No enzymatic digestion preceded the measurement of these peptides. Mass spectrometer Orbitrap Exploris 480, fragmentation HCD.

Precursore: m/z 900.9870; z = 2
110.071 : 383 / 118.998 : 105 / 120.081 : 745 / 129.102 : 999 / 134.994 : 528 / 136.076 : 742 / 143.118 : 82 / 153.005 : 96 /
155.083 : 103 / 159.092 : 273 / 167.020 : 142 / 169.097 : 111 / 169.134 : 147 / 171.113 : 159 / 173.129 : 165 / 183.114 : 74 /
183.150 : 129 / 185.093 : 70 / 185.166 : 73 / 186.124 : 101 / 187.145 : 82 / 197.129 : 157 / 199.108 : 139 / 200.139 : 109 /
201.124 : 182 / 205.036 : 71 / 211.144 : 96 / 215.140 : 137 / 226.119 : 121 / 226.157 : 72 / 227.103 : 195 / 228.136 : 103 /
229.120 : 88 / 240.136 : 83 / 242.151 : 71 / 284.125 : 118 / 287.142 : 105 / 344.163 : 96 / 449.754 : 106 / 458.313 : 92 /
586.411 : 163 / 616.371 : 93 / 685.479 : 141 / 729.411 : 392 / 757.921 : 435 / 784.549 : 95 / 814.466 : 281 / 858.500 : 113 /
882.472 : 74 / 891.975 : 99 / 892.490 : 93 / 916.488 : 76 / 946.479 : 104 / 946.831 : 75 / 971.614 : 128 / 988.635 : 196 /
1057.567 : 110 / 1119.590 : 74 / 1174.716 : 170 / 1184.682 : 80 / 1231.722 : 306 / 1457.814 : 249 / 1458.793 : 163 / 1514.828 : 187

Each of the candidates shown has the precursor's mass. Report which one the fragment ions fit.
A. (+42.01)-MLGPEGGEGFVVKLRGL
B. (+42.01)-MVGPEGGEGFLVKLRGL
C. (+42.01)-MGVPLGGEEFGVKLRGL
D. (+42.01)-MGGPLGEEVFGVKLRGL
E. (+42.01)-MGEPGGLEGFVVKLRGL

Option A, (+42.01)-MLGPEGGEGFVVKLRGL. Counting the matched b and y ions gives 15 for A, 4 for B, 4 for C, 5 for D and 6 for E.

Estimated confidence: 99%
Assigned peaks:
120.081	imm F
757.921	y15++
729.411	y14++
1231.722	y12
814.466	y16++
1457.814	y14
988.635	y9
1514.828	y15
1174.716	y11
586.411	y5
171.113	y2-H2O
685.479	y6
971.614	y9-NH3
284.125	int. GPE
287.142	b2
891.975	precursor-H2O++
344.163	b3
784.549	y7
616.371	y12++
892.490	precursor-NH3++
458.313	y4